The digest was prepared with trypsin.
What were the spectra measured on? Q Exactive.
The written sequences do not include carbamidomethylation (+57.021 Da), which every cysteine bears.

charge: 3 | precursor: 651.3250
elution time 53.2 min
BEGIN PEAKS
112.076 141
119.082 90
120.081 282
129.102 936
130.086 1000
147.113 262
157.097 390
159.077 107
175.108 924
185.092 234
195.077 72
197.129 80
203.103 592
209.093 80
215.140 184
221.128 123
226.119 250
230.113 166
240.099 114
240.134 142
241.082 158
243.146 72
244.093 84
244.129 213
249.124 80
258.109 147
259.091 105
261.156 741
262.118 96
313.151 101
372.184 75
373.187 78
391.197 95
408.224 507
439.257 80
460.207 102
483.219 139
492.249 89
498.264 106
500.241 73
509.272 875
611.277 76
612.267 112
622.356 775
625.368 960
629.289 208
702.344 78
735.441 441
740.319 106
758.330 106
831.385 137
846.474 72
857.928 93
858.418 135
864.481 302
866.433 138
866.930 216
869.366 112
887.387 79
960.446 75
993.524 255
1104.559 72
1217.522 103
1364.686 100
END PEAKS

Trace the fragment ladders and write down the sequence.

The precursor ion (m/z 651.3250, charge 3+) has a neutral mass of 1950.953 Da.

y ions read from the C-terminal end; the starting point is water plus a proton (19.018):
y1 147.113: +128.095 = K
y2 261.156: +114.043 = N
y3 408.224: +147.068 = F
y4 509.272: +101.048 = T
y5 622.356: +113.084 = L/I
y6 735.441: +113.085 = L/I
y7 864.481: +129.040 = E
y8 993.524: +129.043 = E
MH+ - last y ion: 958.44 = unidentified residues

b ladder (N-terminus first), start = proton (1.007):
b2 203.103: +202.096 = possibly A + M, or T + T (order not shown)
b4 460.207: +257.104 = possibly A + W, or E + Q (order not shown)
b6 702.344: +242.137 = possibly E + L/I, or K + N (order not shown)
b7 831.385: +129.041 = E
b 1217.522: +386.137 = unidentified residues

Across the two ladders, b 831.385 to the complement of y 993.524: 128.06 = Q

Partial sequence: [gap 202.096][gap 257.104][gap 242.137]EQEELLTFNK. Any L could be I.

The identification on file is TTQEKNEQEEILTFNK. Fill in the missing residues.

Gap 202.096 -> TT (202.095)
Gap 257.104 -> QE (257.101)
Gap 242.137 -> KN (242.138)
The peptide's calculated mass is 1950.953 Da.

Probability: 0.99
Labelled peaks: F immonium (120.081), y1-H2O (129.102), y1-NH3 (130.086), y1 (147.113), a2 (175.108), b2-H2O (185.092), internal-LT-H2O (197.129), b2 (203.103), internal-LT (215.140), internal-TF-CO (221.128), internal-TQ (230.113), internal-QE-H2O (240.099), internal-EE-H2O (241.082), y2-H2O (243.146), internal-NE (244.093), y2-NH3 (244.129), internal-TF (249.124), internal-QE (258.109), internal-EE (259.091), y2 (261.156), internal-FN (262.118), b3-H2O (313.151), y3-NH3 (391.197), y3 (408.224), b4 (460.207), y4-NH3 (492.249), y4 (509.272), y5 (622.356), b6 (702.344), y6 (735.441), b7 (831.385), y7-H2O (846.474), y7 (864.481), y14-H2O^2 (866.433), y14-NH3^2 (866.930), y8 (993.524), y9-NH3 (1104.559), b10 (1217.522)